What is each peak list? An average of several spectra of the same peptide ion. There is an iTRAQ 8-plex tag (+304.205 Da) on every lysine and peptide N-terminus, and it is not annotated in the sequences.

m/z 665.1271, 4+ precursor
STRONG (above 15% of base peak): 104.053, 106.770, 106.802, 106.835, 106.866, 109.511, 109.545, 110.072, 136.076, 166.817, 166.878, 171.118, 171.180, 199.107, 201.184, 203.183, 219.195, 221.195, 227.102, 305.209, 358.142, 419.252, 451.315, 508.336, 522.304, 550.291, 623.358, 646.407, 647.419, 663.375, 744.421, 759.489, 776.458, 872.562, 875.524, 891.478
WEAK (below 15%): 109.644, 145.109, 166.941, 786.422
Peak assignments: 550.291 [b2], 419.252 [b1], 663.375 [b3], 136.076 [Y immonium], 227.102 [int(PE)], 776.458 [b4], 358.142 [int(PEM)], 451.315 [y1], 508.336 [y2], 623.358 [y3], 875.524 [b5], 104.053 [M immonium], 199.107 [int(PE-CO)], 305.209 [whole tag], 786.422 [y4]
Possible sequences:
1. NMIIVPEMIGSIIGVYN(deam)GK (0.99)
Mods: deamidation on N17
Formula: C106[13C]14H201N27[15N]2O33S2
Matched intensity: 48%
Bonds covered: 9 of 18
Order not shown by the fragments: P6-V15

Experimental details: Source species: Arabidopsis thaliana. Acquired with HCD fragmentation.